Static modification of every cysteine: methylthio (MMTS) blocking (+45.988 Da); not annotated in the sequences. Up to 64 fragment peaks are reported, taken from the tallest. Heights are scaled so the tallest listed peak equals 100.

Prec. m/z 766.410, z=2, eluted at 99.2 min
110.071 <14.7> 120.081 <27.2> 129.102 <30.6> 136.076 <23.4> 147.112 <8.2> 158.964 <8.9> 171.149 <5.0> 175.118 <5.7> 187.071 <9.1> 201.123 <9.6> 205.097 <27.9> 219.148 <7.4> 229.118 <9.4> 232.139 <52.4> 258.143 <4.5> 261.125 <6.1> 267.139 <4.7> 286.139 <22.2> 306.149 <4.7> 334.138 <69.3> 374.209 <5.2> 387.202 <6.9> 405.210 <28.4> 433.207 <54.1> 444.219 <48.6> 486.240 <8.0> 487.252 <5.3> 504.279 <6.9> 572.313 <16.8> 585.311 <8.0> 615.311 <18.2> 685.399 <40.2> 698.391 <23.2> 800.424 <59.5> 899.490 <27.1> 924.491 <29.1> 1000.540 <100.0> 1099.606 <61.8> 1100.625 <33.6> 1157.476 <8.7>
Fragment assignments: y1 +R = 175.118 | y2 +G = 232.139 | y4 +PD = 444.219 | y5 +K = 572.313 | y6 +L = 685.399 | y7 +D = 800.424 | y8 +V = 899.490 | y9 +T = 1000.540 | y10 +V = 1099.606 | b2 +FG = 205.097 | b3 +E = 334.138 | b4 +V = 433.207 | b6-H2O = 615.311 | a4 = 405.210 | internal GE = 187.071 | internal VT = 201.123 | internal EV = 229.118 | internal GEV = 286.139 | immonium F = 120.081
Proposed sequence: FGEVVTVDLKPDGR
Conf.: 99%
Calculated mass: 1530.8042 Da | Intensity explained: 73% | Bond coverage: 11 of 13 | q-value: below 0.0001 | From protein: E3 ubiquitin-protein ligase RSP5 (RSP5, P39940) | Residues: 618-631

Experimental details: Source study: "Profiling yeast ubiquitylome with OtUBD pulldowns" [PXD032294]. Source organism: Saccharomyces cerevisiae. Sample details: material: whole cell lysate, affinity pulldown eluate; medium: YPD; time: mid-exponential phase. Enzymatic digestion was performed using trypsin. Instrument for these spectra: Q Exactive.